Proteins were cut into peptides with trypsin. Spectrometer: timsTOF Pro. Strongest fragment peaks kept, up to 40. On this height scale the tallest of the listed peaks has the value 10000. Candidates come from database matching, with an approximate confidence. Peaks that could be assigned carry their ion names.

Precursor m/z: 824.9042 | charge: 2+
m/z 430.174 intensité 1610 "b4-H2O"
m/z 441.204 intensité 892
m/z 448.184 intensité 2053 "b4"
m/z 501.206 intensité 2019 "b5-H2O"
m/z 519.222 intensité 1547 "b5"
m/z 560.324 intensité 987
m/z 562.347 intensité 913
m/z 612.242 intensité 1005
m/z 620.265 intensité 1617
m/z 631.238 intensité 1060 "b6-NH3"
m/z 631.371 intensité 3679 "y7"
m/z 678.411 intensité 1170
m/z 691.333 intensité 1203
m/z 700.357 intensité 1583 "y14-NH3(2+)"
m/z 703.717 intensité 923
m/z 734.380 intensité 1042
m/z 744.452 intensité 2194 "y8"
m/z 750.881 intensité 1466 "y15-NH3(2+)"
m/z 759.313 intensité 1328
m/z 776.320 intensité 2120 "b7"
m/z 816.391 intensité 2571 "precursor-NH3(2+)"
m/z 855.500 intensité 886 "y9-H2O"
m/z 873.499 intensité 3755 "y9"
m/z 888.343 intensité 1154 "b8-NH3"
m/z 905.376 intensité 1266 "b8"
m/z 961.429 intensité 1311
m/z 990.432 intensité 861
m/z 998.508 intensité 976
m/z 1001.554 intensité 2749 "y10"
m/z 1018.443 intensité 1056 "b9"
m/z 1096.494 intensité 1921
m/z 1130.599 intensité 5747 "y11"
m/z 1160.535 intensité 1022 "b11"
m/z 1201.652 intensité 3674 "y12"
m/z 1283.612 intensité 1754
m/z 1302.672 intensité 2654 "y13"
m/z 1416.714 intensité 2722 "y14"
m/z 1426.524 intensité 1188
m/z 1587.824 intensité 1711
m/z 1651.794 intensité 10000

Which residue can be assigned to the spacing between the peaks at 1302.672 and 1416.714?
The separation is 114.042, consistent with asparagine (N) at residue mass 114.043.

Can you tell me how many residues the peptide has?
16 residues long.

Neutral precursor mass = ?
M = (m/z − 1.00728) × 2 = 1647.794 Da.

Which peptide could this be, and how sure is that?
MTNTAEQEIAALASAK (confident)

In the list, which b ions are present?
b4, b5, b7, b8, b9 and b11.

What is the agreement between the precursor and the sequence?
From the calculated m/z, 824.9142, an error of -12.1 ppm follows.